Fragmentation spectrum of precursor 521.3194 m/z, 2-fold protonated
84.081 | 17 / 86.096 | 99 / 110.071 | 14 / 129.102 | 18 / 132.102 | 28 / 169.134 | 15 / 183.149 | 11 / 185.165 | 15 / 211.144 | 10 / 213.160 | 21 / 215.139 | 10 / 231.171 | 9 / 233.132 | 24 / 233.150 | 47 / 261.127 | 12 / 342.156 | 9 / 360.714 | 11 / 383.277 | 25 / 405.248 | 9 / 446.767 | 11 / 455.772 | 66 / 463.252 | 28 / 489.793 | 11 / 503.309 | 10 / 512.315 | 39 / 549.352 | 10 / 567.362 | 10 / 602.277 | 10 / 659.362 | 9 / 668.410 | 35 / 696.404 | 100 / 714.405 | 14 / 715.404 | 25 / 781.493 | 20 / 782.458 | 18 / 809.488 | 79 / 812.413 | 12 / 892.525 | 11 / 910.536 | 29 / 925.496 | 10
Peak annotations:
132.102,y1
233.150,y2
659.362,y6
383.277,b3
567.362,b5
696.404,b6
809.488,b7
405.248,b7^2
910.536,b8
455.772,b8^2
215.139,y2-18
549.352,b5-18
892.525,b8-18
446.767,b8-18^2
668.410,a6
781.493,a7
512.315,parent-18^2
183.149,internal LP-28
211.144,internal LP
86.096,imm(L/I)
Candidate: RLLPSELTL (prob. 99%)
Modifications: none
Chemical formula: C47H84N12O14
Mass error: +1.2 ppm
Explained intensity: 68%
Source protein: Protein BTG1 (BTG1, P62324)
Organism: Homo sapiens
Neutral mass: 1040.624 Da
Likely interfering peptide: M[Oxidation]LFGHPLLV, 2+, precursor 521.79. Ions: y2 231.171, b2 261.127, b5 602.277, y7 782.458, b7 812.413, b8 925.496

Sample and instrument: The sample analysed here came from Homo sapiens. The sample: run type: fraction series; strain: SK-N-MC expressing HLA-A*02:01; material: cells; health: Ewing sarcoma; treatment: interferon gamma; dose: 100 IU/mL; time: 24 h; extract: HLA class I peptides (bb7.2 immunoprecipitation); fraction: 8. The peptides went into the measurement without being digested by a protease. The instrument was Orbitrap Fusion, and the fragmentation method was HCD.